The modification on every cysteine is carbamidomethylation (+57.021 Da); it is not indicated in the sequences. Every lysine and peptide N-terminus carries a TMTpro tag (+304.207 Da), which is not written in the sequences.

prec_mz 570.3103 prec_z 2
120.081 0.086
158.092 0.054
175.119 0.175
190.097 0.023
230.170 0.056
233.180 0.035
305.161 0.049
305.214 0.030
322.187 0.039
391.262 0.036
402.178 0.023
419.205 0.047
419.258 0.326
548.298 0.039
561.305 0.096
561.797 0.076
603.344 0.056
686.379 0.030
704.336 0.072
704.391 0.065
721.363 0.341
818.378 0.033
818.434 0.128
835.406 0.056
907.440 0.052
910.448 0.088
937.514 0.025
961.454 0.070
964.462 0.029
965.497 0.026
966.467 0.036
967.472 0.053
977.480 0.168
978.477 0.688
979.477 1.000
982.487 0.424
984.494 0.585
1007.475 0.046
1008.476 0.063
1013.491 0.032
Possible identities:
1. NPSTNFR | 0.99
Modified residues: only the fixed ones | Formula: C43[13C]7H79N13[15N]2O15 | Theoretical neutral mass: 1138.6056 Da | Share of listed intensity explained: 32% | Protein match: Spermidine synthase (Srm, Q64674) | Location: 254-260
Ion assignments:
120.081: immonium F
158.092: y1-NH3
175.119: y1
305.161: y2-NH3
305.214: tag ion
322.187: y2
391.262: a1
419.205: y3-NH3
419.258: b1
561.305: parent-H2O²⁺
561.797: parent-NH3²⁺
603.344: b3
686.379: b4-H2O
704.336: y6-NH3
704.391: b4
721.363: y6
818.434: b5
965.497: b6

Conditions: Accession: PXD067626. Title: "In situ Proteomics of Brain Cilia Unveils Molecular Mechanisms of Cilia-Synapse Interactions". The sample material stems from Mus musculus. Sample conditions: extract: streptavidin-enriched biotinylated proteins; fraction: fraction 6. The proteins underwent trypsin digestion. The fragments were produced by HCD.